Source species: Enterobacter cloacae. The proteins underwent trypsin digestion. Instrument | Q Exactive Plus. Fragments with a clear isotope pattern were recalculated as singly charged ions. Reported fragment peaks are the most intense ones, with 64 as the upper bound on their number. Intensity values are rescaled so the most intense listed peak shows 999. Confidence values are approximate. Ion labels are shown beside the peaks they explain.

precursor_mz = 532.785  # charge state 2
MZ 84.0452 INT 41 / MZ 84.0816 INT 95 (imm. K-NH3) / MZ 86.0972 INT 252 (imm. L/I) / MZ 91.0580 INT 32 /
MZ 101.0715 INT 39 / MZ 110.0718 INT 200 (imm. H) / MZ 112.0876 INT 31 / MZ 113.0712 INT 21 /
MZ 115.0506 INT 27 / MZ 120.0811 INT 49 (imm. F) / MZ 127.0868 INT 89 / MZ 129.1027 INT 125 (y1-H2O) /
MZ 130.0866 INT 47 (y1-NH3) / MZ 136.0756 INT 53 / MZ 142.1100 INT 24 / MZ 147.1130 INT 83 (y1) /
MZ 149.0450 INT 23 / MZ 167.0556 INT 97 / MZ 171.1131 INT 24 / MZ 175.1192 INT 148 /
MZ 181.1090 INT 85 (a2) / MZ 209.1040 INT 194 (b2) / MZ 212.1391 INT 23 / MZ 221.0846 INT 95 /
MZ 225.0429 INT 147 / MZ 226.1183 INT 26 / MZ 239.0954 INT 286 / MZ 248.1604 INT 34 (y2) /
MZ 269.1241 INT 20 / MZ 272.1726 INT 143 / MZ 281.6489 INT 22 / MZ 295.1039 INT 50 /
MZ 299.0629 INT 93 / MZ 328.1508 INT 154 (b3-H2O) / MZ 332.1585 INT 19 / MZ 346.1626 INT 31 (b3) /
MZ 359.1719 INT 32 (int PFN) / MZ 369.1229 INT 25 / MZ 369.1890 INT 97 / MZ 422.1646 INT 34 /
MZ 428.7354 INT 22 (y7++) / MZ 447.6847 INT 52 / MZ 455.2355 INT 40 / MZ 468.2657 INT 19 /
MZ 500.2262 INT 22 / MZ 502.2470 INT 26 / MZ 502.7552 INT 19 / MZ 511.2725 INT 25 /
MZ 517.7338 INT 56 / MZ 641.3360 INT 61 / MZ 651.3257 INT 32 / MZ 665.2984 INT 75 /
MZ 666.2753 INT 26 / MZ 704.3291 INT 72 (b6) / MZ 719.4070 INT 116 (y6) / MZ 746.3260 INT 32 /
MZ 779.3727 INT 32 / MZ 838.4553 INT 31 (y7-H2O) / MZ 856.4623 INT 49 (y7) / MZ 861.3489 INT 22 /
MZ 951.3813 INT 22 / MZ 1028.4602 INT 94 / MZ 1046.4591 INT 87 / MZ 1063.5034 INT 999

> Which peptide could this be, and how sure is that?
HAHPFNLTK
Confidence: near certain

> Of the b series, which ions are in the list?
b2, b3 and b6.

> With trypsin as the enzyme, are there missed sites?
None present.

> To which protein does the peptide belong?
Alpha-1,4 glucan phosphorylase (TUM16652_09020, A0ABD0BL96), residues 225 to 233; it is shared, with other genes numbering 9.